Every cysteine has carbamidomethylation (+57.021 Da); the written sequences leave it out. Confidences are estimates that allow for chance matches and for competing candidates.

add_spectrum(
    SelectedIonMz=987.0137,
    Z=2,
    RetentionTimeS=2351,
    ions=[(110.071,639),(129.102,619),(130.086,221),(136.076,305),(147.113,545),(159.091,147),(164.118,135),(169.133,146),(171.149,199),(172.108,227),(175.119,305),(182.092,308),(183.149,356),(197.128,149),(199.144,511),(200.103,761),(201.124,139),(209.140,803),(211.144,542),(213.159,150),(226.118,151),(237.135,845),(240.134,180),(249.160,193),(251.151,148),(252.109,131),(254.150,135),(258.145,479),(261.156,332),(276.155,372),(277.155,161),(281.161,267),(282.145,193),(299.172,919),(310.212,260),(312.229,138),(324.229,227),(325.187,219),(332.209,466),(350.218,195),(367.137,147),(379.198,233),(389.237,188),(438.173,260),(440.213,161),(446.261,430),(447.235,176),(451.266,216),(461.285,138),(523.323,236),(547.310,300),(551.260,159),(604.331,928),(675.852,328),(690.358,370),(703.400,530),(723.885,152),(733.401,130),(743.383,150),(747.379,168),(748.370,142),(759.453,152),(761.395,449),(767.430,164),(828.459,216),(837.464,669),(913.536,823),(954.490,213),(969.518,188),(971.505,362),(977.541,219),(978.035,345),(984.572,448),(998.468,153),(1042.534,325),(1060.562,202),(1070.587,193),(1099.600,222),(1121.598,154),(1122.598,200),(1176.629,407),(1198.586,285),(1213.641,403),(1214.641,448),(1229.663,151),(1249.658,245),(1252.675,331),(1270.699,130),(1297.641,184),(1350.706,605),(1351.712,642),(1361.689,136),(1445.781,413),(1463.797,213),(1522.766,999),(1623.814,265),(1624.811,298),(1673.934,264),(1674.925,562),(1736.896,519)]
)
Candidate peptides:
#1 HVITPQVSLSYSPNFGAR, 0.90
Calculated mass: 1972.0167 Da | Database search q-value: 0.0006
Peak assignments:
  175.12 y1
  748.37 y7
  998.47 y9
  1198.59 y11
  1522.77 y14
  1623.81 y15
  1736.90 y16
  237.14 b2
  350.22 b3
  451.27 b4
  332.21 b3-H2O
  604.33 b11-H2O(2+)
  209.14 a2
  325.19 int PQV
  110.07 imm H
  136.08 imm Y
  1624.81 y15 M+1
Looks chimeric with: QAVPLLHNDAPIVGTGLEK [z=2] - y1 147.11, b2 200.10, y2 276.16, b3 299.17, y3 389.24, y4 446.26, y5 547.31, y7 703.40, b7 759.45, y9 913.54, y10 984.57, y11 1099.60, y12 1213.64, y13 1350.71

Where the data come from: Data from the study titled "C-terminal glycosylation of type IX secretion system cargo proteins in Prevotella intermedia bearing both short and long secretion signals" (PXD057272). Taxonomy: Prevotella intermedia ATCC 25611 = DSM 20706. Recorded for this sample: strain: ATCC 25611; medium: brain-heart infusion and tryptic soy broth with hemin, vitamin K and cysteine; time: 24 h growth. The sample was digested using trypsin. Instrument of acquisition: Orbitrap Fusion Lumos.